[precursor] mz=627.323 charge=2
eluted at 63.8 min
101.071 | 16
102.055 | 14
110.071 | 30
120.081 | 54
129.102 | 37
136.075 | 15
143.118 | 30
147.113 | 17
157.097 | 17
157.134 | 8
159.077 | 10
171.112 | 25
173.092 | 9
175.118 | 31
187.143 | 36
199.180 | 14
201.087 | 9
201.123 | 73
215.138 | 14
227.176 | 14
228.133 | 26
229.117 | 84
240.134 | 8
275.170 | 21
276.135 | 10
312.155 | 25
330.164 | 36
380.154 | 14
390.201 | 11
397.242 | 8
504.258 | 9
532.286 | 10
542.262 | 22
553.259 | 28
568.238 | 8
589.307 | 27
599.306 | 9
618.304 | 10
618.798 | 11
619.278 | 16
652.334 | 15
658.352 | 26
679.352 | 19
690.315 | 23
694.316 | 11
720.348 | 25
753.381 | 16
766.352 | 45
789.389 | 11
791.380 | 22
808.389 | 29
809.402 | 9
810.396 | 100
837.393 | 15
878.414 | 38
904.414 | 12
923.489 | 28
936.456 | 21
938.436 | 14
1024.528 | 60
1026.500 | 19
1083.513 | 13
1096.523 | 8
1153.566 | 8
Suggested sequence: VETLGTVYDGAK isolated at M+1 90%; GLFQEFNKDR 5%
More than one peptide fits the precursor and some of the fragments.
Modifications: none | Share of listed intensity explained: 42% | Measured neutral mass: 1252.631 Da (M+1 peak) | Stretches of unproven order: G10-A11
Fragment matches (best match):
102.055 → immonium E
129.102 → y1-H2O
136.075 → immonium Y
147.113 → y1
201.123 → a2
229.117 → b2
275.170 → y3
312.155 → b3-H2O
330.164 → b3
390.201 → y4
504.258 → y10-NH3²⁺
553.259 → y5
618.304 → precursor-NH3²⁺
652.334 → y6
753.381 → y7
810.396 → y8
923.489 → y9
1024.528 → y10
1153.566 → y11
Probable co-eluting peptide: GVAFSAMGTAGQR [z=2] - b2 157.097, y1 175.118, b3 228.133, y5 532.286, y6 589.307, y7 720.348, y8 791.380, y9 878.414, y11 1096.523

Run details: A ground-truth metaproteomics dataset built to benchmark statistical methods for differential protein abundance. Six microbes were grown in biological quadruplicate under one or two conditions (temperature, light, medium, or closely related strains) and their peptides were mixed at defined ratios into three background matrices (mouse feces, sterile corn root, gnotobiotic mouse feces), giving 13 mixes of different complexity in quadruplicate; pure cultures were also measured. Digestion of the proteins employed trypsin. The instrument was Orbitrap Exploris 480, and the fragmentation method was HCD.